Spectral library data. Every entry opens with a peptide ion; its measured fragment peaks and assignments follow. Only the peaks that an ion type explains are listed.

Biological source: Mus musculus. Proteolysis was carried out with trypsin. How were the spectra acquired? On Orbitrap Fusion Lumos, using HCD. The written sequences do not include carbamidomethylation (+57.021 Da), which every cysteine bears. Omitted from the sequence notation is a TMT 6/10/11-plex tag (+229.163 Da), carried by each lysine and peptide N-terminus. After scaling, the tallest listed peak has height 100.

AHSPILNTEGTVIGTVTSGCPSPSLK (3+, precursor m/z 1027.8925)
185.092 / 5 (int SP)
216.098 / 4 (int NT)
230.170 / 22 (whole tag)
301.207 / 5 (b1)
337.226 / 6 (y4^2)
368.221 / 19 (b5^2)
376.276 / 43 (y1)
424.763 / 13 (b6^2)
438.266 / 20 (b2)
481.785 / 24 (b7^2)
489.360 / 16 (y2)
497.303 / 6 (a3)
507.288 / 5 (b3-18)
523.303 / 21 (b8-18^2)
525.298 / 46 (b3)
532.308 / 17 (b8^2)
576.391 / 11 (y3)
587.824 / 12 (b9-18^2)
596.830 / 21 (b9^2)
616.336 / 5 (b10-18^2)
616.832 / 8 (b10-17^2)
625.340 / 18 (b10^2)
666.859 / 76 (b11-18^2)
673.444 / 86 (y4)
675.864 / 20 (b11^2)
707.440 / 12 (a5)
716.393 / 20 (b12-18^2)
725.398 / 5 (b12^2)
735.435 / 46 (b5)
760.476 / 18 (y5)
820.523 / 8 (a6)
839.518 / 7 (y6-18)
848.518 / 44 (b6)
857.529 / 100 (y6)
962.561 / 31 (b7)
1017.559 / 13 (y7)
1045.596 / 6 (b8-18)
1063.609 / 6 (b8)
1074.581 / 28 (y8)
1161.612 / 27 (y9)
1192.651 / 12 (b9)
1249.669 / 6 (b10)
1262.660 / 38 (y10)
1332.711 / 14 (b11-18)
1350.719 / 10 (b11)
1361.730 / 6 (y11)
1449.790 / 10 (b12)
1519.797 / 17 (y13)
1562.871 / 5 (b13)
1632.879 / 6 (y14)
How sure: near certain